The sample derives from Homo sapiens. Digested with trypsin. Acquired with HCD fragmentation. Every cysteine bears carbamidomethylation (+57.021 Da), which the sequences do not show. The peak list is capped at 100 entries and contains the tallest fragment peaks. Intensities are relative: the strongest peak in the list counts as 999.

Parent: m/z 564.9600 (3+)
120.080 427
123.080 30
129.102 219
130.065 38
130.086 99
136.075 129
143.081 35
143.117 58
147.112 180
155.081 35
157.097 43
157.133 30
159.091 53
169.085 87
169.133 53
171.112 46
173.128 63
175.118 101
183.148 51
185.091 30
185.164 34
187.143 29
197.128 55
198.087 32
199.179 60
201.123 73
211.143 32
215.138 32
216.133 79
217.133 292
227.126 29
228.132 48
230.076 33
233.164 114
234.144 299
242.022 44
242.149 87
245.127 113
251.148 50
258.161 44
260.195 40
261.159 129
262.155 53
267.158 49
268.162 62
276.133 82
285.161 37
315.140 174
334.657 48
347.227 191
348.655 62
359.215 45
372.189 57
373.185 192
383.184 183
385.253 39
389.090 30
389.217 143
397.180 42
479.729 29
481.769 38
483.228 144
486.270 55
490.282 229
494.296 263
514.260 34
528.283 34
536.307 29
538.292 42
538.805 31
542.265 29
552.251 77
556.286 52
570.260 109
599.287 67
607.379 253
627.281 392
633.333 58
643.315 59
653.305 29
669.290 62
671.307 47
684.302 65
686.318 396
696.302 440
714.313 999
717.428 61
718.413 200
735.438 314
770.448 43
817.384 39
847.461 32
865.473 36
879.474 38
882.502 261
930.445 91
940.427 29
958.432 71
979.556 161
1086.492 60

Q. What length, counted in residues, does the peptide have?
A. The peptide has 15 residues.

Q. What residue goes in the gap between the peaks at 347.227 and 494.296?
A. The two peaks differ by 147.069; this matches phenylalanine (F), residue mass 147.068.

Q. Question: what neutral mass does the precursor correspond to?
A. The value is 1691.858 Da, the product of (m/z − 1.00728) and 3.

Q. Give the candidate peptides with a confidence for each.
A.
#1 [+43.0058]-DRPASGSPFQLFLSK - 99%

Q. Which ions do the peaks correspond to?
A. 714.31: b7, 696.30: b7-H2O, 120.08: imm F, 686.32: a7, 627.28: b6, 735.44: y6, 234.14: y2, 217.13: PF-CO internal, 494.30: y4, 882.50: y7, 607.38: y5, 490.28: y8^2+, 129.10: y1-H2O, 718.41: y6-NH3, 373.19: PFQ internal, 347.23: y3, 147.11: y1, 315.14: b2, 979.56: y8, 483.23: b4, 389.22: FQL internal, 261.16: LF internal, 233.16: LF-CO internal, 245.13: PF internal, 570.26: b5, 130.09: y1-NH3, 930.45: a9, 242.15: QL internal, 276.13: FQ internal, 216.13: y2-H2O, 552.25: b5-H2O, 201.12: LS internal, 958.43: b9, 599.29: a6, 173.13: LS-CO internal, 348.66: b7-H2O^2+, 717.43: y6-H2O, 1086.49: b10, 633.33: PFQLF internal, 486.27: PFQL internal, 359.22: y6-H2O^2+, 157.10: SP-CO internal, 397.18: b8-H2O^2+, 481.77: y8-NH3^2+, 865.47: y7-NH3, 198.09: b3-NH3^2+, 185.09: SP internal, 542.27: a5, 940.43: b9-H2O

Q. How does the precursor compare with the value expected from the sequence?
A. The error is -2.9 ppm, given a calculated m/z of 564.9616.

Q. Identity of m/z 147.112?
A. The ion y1 gives the peak at m/z 147.112; it corresponds to the last residue (K), charge 1+.

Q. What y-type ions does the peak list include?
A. y1, y2, y3, y4, y5, y6, y7 and y8.

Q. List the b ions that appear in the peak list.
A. b2, b4, b5, b6, b7, b9 and b10.